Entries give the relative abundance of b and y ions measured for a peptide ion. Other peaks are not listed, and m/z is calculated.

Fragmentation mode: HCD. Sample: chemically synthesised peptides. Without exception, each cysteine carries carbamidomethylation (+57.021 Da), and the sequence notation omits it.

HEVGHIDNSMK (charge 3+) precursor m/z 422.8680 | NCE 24
147.113; 7 y1
267.109; 3 b2
278.153; 1 y2
280.632; 14 b5^2+
337.174; 2 b6^2+
354.173; 2 y6^2+
394.688; 5 b7^2+
422.703; 2 y7^2+
423.199; 100 b4
451.213; 1 y8^2+
451.709; 6 b8^2+
479.228; 4 y4
495.225; 18 b9^2+
500.748; 3 y9^2+
560.258; 10 b5
560.746; 2 b10^2+
565.269; 4 y10^2+
594.255; 13 y5
673.342; 1 b6
707.339; 9 y6

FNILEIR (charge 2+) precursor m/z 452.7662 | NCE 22
175.119; 6 y1
262.119; 100 b2
288.203; 17 y2
322.211; 5 y5^2+
375.203; 20 b3
379.232; 2 y6^2+
417.246; 57 y3
488.287; 3 b4
530.330; 89 y4
617.329; 2 b5
643.414; 93 y5
757.457; 26 y6

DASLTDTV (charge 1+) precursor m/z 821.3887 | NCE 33
118.086; 3 y1
187.071; 40 b2
219.134; 35 y2
274.103; 100 b3
334.161; 2 y3
387.187; 12 b4
435.209; 3 y4
488.235; 17 b5
603.262; 4 b6
704.310; 3 b7